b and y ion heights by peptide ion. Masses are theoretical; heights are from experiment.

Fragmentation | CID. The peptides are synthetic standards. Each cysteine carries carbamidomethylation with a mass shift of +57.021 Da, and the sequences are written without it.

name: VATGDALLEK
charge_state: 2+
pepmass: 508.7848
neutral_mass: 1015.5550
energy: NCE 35
mzs: [171.113,423.732,745.409,846.457,917.494]
intensities: [2142,4284,2142,9999,714]
assignment: ["b2","y8^2+","y7","y8","y9"]

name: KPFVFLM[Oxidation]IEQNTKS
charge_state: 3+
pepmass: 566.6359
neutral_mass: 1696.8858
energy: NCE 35
mzs: [226.155,234.145,289.151,335.193,353.672,366.726,373.223,410.214,440.243,449.235,472.292,483.732,496.786,540.274,577.294,613.808,619.360,625.336,663.342,682.358,706.337,732.444,736.876,785.403,796.929,819.421,879.480,966.456,992.564,1121.606]
intensities: [200,500,100,500,300,400,200,1400,6000,900,1700,1400,1600,1700,1800,700,1100,1200,800,1200,3501,4899,200,200,9999,3701,1899,300,500,200]
assignment: ["b2","y2","y5^2+","y3","y6^2+","b6^2+","b3","y7^2+","b7^2+","y4","b4","y8^2+","b8^2+","y9^2+","y5","y10^2+","b5","b10^2+","y11^2+","b11^2+","y6","b6","y12^2+","y13^2+","b13^2+","y7","b7","y8","b8","b9"]

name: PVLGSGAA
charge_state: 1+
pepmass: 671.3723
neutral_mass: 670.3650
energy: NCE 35
mzs: [197.128,218.114,305.146,310.213,362.167,367.234,454.266,475.251,511.287,574.320,582.325]
intensities: [300,400,400,1100,1100,1700,2700,3401,1899,1200,9999]
assignment: ["b2","y3","y4","b3","y5","b4","b5","y6","b6","y7","b7"]

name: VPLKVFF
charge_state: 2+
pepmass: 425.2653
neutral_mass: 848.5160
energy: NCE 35
mzs: [166.086,197.128,313.155,342.726,375.731,537.376,540.318,653.402,684.444,750.455]
intensities: [400,400,100,200,9999,100,200,1500,600,1200]
assignment: ["y1","b2","y2","b6^2+","y6^2+","b5","y4","y5","b6","y6"]